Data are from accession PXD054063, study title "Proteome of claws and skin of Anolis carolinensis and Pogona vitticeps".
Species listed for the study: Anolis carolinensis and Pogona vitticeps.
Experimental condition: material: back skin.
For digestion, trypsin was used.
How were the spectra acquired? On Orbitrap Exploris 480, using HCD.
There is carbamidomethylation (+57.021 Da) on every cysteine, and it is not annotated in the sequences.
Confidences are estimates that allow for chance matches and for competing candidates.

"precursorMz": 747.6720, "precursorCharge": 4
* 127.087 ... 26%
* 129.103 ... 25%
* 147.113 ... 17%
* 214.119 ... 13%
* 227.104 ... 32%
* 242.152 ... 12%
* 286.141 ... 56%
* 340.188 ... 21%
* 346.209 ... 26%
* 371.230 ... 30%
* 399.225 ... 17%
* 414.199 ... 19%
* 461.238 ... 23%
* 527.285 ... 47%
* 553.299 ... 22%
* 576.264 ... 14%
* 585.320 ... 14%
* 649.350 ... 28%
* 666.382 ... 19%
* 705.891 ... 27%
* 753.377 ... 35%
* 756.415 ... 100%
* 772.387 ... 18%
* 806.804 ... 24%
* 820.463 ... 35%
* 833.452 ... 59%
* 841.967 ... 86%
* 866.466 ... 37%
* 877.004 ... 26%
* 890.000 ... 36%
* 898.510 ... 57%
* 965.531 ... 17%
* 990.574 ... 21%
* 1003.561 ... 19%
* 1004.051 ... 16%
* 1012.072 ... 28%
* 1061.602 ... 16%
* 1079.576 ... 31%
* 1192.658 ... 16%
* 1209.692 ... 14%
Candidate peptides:
  IGDIQPEIVNLLK(carb)TIQLRQPVDDAQK: 90%
Chemical formula: C131H223N37O42
Calculated mass: 2986.6451 Da
Share of listed intensity explained: 86%
Cleavages seen: 18 of 25
Source protein: Collagen alpha-3(VI) chain isoform X2 (COL6A3, A0A6J0UD58)
Taxon: Pogona vitticeps
Order not fixed by the main ion series: I1-D3, P6-E7, L17-Q19, P20-V21, A24-Q25
Assignments: y(1)-H2O 129.103, y(1) 147.113, int(VN) 214.119, int(PE) 227.104, int(IQ) 242.152, b(3) 286.141, int(PEI) 340.188, y(3) 346.209, a(4) 371.230, b(4) 399.225, int(GDIQ) 414.199, y(4) 461.238, b(5) 527.285, int(PEIVN) 553.299, y(5) 576.264, y(10)(2+) 585.320, y(11)(2+) 649.350, int(PEIVNL) 666.382, y(12)(2+) 705.891, b(7) 753.377, y(13)(2+) 756.415, y(7) 772.387, y(14)-NH3(2+) 833.452, y(14)(2+) 841.967, b(8) 866.466, y(15)-NH3(2+) 890.000, y(15)(2+) 898.510, b(9) 965.531, y(17)-NH3(2+) 1003.561, y(17)(2+) 1012.072, y(18)(2+) 1061.602, b(10) 1079.576, b(11) 1192.658